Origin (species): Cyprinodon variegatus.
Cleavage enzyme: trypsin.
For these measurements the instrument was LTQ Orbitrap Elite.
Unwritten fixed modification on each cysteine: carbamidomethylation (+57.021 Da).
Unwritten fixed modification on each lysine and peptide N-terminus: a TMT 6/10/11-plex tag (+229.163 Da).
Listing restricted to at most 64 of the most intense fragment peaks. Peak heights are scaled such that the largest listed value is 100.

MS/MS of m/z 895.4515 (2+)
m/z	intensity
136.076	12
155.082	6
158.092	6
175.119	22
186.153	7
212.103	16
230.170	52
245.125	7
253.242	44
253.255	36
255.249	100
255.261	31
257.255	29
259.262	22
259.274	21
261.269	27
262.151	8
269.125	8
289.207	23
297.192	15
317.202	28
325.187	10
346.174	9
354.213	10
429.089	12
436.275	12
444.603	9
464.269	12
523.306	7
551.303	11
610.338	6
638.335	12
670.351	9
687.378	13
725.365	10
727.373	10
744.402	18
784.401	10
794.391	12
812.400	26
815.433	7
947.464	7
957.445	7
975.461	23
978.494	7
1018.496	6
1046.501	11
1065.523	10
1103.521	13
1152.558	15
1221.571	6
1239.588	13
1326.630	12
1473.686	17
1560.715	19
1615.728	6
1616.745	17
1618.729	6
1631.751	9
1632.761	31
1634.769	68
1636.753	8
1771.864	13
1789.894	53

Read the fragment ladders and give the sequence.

The precursor at m/z 895.4515 with charge 2+ has a neutral mass of 1788.888 Da.

y series, reading in from the C-terminus, initial value water plus a proton (19.018):
y1 175.119: +156.101 = R
y2 262.151: +87.032 = S
y? 687.378: +425.227 = an open gap
y? 744.402: +57.024 = G
y? 815.433: +71.031 = A
y? 978.494: +163.061 = Y
y? 1065.523: +87.029 = S
y? 1152.558: +87.035 = S
y? 1239.588: +87.030 = S
y? 1326.630: +87.042 = S
y? 1473.686: +147.056 = F
Last y ion to whole peptide (MH+): 316.21 = S with the terminal +229.16

Series: b; read from: N-terminus; start: a proton (1.007):
b1 317.202: +316.195 = S with the terminal +229.16
b2 464.269: +147.067 = F
b3 551.303: +87.034 = S
b4 638.335: +87.032 = S
b5 725.365: +87.030 = S
b6 812.400: +87.035 = S
b7 975.461: +163.061 = Y
b8 1046.501: +71.040 = A
b9 1103.521: +57.020 = G

Partial sequence: SFSSSSYAG[425.227]SR.

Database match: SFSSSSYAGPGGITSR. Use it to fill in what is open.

425.227 Da is PGGIT, whose residues add up to 425.227.
The whole peptide comes to 1788.885 Da, against 1788.888 measured.

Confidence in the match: confident
Peak identities: 175.119 is y1+, 262.151 is y2+, 687.378 is y7+, 744.402 is y8+, 815.433 is y9+, 978.494 is y10+, 1065.523 is y11+, 1152.558 is y12+, 1239.588 is y13+, 1326.630 is y14+, 1473.686 is y15+, 317.202 is b1+, 464.269 is b2+, 551.303 is b3+, 638.335 is b4+, 725.365 is b5+, 812.400 is b6+, 975.461 is b7+, 1046.501 is b8+, 1103.521 is b9+, 158.092 is y1-NH3+, 245.125 is y2-NH3+, 346.174 is y3-NH3+, 670.351 is y7-NH3+, 727.373 is y8-NH3+, 1221.571 is y13-H2O+, 794.391 is b6-H2O+, 957.445 is b7-H2O+, 289.207 is a1+, 436.275 is a2+, 523.306 is a3+, 610.338 is a4+, 784.401 is a6+, 947.464 is a7+, 1789.894 is p+, 212.103 is int GPG, 269.125 is int GPGG, 325.187 is int PGGI, 136.076 is immonium Y, 230.170 is tag ion